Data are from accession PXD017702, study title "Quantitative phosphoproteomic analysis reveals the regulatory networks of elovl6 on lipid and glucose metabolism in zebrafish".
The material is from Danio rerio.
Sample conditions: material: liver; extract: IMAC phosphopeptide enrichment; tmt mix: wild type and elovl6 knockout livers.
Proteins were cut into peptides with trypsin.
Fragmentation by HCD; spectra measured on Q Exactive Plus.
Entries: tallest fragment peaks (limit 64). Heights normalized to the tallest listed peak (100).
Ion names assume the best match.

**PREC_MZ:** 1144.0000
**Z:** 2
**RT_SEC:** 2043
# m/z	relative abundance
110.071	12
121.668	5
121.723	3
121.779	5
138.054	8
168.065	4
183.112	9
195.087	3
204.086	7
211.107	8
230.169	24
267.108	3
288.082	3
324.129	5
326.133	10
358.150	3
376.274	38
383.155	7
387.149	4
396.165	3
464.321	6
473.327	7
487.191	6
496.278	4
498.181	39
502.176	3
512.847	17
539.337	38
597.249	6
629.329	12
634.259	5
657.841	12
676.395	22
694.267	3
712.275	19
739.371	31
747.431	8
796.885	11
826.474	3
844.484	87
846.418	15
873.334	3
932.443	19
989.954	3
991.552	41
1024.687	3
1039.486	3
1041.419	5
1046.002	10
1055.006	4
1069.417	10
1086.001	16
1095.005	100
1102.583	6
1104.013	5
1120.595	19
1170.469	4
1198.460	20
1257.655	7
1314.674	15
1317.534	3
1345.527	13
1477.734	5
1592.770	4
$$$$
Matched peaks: 1095.01 [p-H3PO4++]; 844.48 [y5]; 991.55 [y6]; 498.18 [b5-H3PO4]; 539.34 [y2]; 376.27 [y1]; 739.37 [y10++]; 230.17 [intact tag]; 676.40 [y3]; 1198.46 [b11-H3PO4]; 1120.60 [y7]; 932.44 [y14++]; 712.28 [b7-H3PO4]; 1314.67 [y9]; 846.42 [y12++]; 1345.53 [b12-H3PO4]; 110.07 [H immonium]; 657.84 [y9++]; 629.33 [y8++]; 796.89 [y11++]; 1069.42 [b10-H3PO4]; 326.13 [b3-H3PO4]; 211.11 [b2-H3PO4]; 747.43 [y4]; 1257.66 [y8]; 383.16 [b4-H3PO4]; 597.25 [b6-H3PO4]; 1102.58 [y7-H2O]; 487.19 [internal-YGHE]; 324.13 [internal-GHE]; 1477.73 [y10]; 1592.77 [y11]; 387.15 [internal-VDGD]; 195.09 [internal-GH]; 989.95 [y15++]; 288.08 [internal-DGD]; 267.11 [internal-HE]; 358.15 [internal-YGH]; 1039.49 [y16++]
Putative peptide: (ac)-S(ph)VDGDVDYGHEFPAHYK(tmt)
ID confidence: firm, 99%
Theoretical neutral mass: 2285.9833 Da
Error: +0.9 ppm
Intensity explained: 83%
Cleavages seen: 15 of 16
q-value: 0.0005
Source protein: Zinc finger protein 131 isoform X1 (znf131, A0ACD6B7Y0)
Residues: 2-18